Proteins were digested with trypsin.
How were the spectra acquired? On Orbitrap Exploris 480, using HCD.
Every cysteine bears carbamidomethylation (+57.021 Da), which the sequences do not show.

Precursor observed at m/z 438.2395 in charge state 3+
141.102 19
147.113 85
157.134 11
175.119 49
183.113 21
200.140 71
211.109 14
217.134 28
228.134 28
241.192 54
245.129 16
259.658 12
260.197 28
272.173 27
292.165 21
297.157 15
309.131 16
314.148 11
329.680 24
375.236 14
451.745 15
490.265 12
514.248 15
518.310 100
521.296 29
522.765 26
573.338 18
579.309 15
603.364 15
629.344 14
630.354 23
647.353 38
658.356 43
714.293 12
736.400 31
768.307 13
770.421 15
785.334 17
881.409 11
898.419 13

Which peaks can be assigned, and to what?
y1 +K	147.113
y2 +L	260.197
y5 +NQA	573.338
y6 +Y	736.400
y9^2 +GNH	522.765
y10^2 +I	579.309
y9-NH3^2	514.248
a2	241.192
GNH internal	309.131
NQA internal	314.148

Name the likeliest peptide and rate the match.
(ac)-LIGNHYNQALK
Conf.: good, 90%

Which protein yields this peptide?
30K protein 13 (692790, Q2PQU4), residues 288 to 298 (not unique: other genes encoding it, 1).

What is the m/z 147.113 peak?
The peak at m/z 147.113 belongs to y1, i.e. the last residue (K), charge 1+.